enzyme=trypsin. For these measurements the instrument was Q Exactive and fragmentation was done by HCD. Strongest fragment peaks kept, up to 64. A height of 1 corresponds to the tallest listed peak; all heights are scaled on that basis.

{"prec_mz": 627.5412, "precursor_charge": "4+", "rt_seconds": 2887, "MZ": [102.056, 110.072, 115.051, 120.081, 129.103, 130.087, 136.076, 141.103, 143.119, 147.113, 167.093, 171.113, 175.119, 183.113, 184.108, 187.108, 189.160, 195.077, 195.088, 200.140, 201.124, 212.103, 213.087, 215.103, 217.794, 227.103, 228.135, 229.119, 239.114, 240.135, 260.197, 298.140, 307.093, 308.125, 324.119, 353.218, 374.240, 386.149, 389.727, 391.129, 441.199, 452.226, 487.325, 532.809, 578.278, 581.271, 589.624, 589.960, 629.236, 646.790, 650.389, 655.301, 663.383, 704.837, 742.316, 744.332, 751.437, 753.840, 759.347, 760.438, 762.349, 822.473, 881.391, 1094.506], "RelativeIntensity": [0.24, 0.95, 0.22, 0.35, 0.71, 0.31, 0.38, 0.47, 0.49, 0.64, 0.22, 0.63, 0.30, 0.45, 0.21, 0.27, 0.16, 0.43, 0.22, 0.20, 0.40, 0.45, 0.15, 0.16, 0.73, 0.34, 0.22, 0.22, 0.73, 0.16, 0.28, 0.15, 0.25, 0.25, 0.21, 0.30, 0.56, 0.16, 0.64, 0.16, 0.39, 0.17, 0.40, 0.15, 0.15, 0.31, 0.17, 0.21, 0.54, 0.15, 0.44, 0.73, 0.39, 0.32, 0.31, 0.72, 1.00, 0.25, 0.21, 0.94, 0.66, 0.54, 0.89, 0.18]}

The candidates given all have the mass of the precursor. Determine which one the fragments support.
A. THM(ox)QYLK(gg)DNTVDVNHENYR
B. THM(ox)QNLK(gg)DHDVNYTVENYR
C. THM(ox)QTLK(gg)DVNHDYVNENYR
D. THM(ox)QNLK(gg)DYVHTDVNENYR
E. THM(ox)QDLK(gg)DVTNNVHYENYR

The peptide is THM(ox)QDLK(gg)DVTNNVHYENYR (E). How many b and y ions match? 5 for A, 5 for B, 5 for C, 5 for D and 14 for E.

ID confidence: near certain, 99%
Annotated peaks:
- 175.119: y1+
- 452.226: y3+
- 581.271: y4+
- 744.332: y5+
- 881.391: y6+
- 441.199: y6++
- 1094.506: y8+
- 655.301: y10++
- 704.837: y11++
- 762.349: y12++
- 239.114: b2+
- 386.149: b3+
- 629.236: b5+
- 742.316: b6+
- 646.790: y10-NH3++
- 753.840: y12-NH3++
- 391.129: int. M(ox)QD
- 102.056: immonium E
- 110.072: immonium H
- 136.076: immonium Y